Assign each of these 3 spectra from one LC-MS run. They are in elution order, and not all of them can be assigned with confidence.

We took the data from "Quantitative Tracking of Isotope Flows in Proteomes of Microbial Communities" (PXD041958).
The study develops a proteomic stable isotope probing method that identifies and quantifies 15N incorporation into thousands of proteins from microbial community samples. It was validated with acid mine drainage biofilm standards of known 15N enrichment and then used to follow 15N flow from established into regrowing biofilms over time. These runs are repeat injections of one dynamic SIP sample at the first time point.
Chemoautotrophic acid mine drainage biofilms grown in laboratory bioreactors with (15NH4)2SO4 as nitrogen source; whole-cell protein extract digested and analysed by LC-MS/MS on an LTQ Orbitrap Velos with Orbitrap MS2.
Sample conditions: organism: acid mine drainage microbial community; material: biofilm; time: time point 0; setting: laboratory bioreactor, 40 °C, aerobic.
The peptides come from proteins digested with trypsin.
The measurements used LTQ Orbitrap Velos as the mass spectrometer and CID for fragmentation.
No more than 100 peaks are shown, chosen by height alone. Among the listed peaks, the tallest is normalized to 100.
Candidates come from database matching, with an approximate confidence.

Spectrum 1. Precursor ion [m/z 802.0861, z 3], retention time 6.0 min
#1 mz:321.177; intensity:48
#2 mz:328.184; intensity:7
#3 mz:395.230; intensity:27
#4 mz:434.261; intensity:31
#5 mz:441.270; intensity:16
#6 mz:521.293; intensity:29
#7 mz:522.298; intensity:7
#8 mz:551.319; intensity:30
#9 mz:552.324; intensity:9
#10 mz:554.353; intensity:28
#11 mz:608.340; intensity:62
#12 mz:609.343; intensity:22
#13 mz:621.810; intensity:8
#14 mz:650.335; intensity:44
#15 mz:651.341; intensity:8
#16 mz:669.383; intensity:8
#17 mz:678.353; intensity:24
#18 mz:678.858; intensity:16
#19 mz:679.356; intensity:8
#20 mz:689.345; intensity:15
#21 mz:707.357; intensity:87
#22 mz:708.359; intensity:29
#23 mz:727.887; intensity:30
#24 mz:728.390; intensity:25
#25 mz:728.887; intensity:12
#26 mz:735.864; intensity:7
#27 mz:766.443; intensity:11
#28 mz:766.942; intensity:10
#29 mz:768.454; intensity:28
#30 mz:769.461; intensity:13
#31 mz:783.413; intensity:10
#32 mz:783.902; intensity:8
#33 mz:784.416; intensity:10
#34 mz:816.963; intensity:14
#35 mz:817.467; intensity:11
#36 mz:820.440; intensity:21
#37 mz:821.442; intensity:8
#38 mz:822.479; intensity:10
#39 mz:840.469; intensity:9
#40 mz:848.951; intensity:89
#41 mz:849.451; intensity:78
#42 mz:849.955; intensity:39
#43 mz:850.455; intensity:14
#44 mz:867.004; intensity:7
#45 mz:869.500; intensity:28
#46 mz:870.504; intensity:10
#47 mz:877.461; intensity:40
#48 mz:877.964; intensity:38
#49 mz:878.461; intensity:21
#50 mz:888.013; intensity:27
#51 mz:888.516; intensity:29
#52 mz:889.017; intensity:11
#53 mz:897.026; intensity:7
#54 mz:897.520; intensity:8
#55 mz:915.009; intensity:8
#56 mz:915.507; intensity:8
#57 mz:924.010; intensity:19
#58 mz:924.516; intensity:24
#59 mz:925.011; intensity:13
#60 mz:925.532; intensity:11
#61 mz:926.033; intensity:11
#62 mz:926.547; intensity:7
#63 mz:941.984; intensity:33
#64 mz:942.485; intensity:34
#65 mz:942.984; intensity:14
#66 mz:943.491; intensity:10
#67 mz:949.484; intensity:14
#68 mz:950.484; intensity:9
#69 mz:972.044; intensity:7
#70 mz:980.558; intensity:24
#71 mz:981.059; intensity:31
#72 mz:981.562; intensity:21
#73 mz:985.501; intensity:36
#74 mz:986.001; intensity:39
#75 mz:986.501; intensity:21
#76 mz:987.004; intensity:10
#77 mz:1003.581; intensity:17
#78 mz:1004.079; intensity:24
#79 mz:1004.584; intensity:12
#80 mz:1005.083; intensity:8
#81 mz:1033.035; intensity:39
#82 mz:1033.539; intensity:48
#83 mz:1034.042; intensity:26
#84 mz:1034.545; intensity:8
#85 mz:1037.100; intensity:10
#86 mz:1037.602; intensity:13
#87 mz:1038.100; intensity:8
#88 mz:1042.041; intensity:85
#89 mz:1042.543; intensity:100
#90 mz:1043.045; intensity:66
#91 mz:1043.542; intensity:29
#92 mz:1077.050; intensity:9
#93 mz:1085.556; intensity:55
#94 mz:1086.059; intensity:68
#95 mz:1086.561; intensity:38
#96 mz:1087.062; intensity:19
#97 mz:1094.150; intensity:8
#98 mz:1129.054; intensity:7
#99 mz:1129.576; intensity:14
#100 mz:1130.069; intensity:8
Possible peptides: none found

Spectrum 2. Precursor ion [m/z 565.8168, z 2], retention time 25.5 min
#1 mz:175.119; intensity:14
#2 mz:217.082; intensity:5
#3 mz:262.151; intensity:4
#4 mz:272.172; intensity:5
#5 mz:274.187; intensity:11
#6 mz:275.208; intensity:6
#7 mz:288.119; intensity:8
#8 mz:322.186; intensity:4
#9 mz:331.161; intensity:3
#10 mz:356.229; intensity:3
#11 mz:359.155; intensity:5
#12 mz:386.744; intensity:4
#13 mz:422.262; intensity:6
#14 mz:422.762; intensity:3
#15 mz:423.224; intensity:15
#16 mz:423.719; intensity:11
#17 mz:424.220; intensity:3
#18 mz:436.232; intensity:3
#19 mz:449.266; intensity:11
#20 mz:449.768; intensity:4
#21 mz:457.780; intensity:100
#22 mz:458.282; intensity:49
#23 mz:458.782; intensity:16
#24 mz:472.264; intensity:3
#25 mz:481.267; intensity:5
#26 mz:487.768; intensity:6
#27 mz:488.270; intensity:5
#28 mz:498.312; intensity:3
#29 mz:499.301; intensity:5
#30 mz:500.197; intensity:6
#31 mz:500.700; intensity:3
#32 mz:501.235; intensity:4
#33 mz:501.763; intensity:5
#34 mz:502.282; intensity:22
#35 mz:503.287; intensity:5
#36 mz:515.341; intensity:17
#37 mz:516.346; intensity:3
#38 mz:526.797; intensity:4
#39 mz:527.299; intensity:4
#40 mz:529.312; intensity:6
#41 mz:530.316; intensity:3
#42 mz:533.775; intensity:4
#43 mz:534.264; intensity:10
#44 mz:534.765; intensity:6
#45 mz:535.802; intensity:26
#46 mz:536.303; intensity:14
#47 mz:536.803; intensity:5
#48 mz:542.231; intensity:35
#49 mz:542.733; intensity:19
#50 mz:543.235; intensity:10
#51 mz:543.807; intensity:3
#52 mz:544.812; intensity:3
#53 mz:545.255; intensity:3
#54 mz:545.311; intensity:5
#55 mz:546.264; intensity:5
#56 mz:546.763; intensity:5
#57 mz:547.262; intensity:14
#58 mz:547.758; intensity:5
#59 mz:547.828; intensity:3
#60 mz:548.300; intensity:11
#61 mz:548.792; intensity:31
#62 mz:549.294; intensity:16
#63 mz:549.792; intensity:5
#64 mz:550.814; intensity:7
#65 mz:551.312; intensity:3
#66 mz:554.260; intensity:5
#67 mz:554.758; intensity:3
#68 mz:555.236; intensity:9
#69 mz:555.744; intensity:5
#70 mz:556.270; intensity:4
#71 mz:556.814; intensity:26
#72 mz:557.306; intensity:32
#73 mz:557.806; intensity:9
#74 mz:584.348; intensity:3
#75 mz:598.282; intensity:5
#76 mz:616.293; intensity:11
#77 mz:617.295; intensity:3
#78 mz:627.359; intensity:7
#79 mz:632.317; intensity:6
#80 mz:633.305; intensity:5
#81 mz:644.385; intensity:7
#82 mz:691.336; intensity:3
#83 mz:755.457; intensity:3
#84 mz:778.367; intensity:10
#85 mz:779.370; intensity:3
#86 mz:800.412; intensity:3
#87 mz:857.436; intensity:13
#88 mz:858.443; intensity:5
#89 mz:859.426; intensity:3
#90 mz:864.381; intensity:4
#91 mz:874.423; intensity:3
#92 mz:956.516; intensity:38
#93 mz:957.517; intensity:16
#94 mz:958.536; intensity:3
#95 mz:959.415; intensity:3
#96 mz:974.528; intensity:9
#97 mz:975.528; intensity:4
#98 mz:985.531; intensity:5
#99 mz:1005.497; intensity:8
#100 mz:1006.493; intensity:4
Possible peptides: not identified

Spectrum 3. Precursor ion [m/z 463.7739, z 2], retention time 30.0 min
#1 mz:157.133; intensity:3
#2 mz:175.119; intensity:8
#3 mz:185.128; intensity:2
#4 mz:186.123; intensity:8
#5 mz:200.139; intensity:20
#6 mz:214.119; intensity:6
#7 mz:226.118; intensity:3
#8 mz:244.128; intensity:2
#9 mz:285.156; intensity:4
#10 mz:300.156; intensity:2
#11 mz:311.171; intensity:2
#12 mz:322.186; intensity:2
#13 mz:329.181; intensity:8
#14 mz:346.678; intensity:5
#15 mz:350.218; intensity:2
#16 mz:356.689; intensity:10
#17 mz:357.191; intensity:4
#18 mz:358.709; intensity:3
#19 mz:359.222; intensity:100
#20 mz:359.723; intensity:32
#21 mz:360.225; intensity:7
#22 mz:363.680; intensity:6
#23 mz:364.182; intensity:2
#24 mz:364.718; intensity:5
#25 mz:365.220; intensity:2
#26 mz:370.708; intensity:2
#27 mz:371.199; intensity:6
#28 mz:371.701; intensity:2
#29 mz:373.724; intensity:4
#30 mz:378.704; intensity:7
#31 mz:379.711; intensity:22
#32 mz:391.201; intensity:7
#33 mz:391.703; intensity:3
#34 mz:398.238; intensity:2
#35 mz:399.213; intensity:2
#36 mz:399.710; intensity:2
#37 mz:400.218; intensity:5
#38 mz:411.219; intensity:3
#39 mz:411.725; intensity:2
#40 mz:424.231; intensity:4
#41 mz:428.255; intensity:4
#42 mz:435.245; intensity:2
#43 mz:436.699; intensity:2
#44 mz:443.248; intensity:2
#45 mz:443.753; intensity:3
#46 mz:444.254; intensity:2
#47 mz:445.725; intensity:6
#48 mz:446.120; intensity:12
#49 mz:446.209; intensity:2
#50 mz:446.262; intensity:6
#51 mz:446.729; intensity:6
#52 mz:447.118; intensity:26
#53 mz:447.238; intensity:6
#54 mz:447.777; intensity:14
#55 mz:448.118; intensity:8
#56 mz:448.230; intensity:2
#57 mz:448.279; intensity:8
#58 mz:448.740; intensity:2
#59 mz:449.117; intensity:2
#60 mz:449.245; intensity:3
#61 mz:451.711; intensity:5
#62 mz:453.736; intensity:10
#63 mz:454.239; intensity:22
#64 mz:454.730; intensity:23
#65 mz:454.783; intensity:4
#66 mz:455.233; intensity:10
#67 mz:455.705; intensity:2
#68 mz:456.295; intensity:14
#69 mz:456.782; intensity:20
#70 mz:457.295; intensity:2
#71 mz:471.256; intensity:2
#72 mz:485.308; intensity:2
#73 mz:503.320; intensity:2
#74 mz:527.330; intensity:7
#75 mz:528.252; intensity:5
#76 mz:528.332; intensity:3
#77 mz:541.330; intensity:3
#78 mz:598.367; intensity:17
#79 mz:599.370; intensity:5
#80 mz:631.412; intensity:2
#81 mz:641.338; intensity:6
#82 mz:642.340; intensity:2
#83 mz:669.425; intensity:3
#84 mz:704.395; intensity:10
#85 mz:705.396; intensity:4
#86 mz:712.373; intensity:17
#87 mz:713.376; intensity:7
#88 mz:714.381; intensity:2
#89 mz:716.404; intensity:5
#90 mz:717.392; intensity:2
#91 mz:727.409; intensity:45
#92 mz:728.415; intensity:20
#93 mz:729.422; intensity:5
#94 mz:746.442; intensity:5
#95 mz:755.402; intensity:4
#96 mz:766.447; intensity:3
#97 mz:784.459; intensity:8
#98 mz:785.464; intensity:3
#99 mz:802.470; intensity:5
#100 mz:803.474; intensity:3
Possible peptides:
* AKEAAPAIR: 98%
Fragment matches:
* 175.119 = y1
* 200.139 = b2
* 311.171 = b3-H2O
* 329.181 = b3
* 400.218 = b4
* 428.255 = y8(2+)
* 456.295 = y4
* 457.295 = y4 iso1
* 471.256 = b5
* 527.330 = y5
* 528.332 = y5 iso1
* 598.367 = y6
* 599.370 = y6 iso1
* 727.409 = y7
* 728.415 = y7 iso1
* 729.422 = y7 iso2